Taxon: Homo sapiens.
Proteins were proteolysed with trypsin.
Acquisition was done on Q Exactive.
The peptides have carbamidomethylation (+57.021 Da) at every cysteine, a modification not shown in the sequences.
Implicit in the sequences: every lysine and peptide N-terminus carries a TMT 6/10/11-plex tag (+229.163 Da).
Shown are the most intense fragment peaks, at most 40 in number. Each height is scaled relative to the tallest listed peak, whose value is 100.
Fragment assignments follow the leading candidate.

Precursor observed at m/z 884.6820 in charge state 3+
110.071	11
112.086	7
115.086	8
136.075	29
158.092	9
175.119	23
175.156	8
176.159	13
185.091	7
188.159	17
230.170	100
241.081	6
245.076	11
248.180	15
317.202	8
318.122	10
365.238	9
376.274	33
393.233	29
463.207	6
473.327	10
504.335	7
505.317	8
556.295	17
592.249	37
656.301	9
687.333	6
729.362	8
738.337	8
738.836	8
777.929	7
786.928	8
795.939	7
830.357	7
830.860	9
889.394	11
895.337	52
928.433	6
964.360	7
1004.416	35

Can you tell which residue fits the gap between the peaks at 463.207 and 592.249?
Gap: 129.042 | Match: glutamate (E) | Residue mass: 129.043

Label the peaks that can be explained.
m/z 175.12: y1+ +R
m/z 463.21: y3+ +QC
m/z 592.25: y4+ +E
m/z 895.34: y7+ +GMD
m/z 393.23: b1+ +Y
m/z 556.30: b2+ +Y
m/z 687.33: b3+ +M
m/z 889.39: b5+ +SD
m/z 1004.42: b6+ +D
m/z 738.34: b10++
m/z 158.09: y1-NH3+
m/z 318.12: y2-NH3+
m/z 830.36: b12-H3PO4++
m/z 365.24: a1+
m/z 245.08: internal-DE
m/z 112.09: R-NH3 immonium
m/z 136.08: Y immonium
m/z 230.17: intact tag
m/z 738.84: b10++ M+1
m/z 830.86: b12-H3PO4++ M+1

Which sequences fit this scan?
YYMSDDISRDS[+79.9663]DGMDEQCR
Estimated confidence: probable
Next best: YYMSDDIS[+79.9663]RDSDGMDEQCR [unlikely]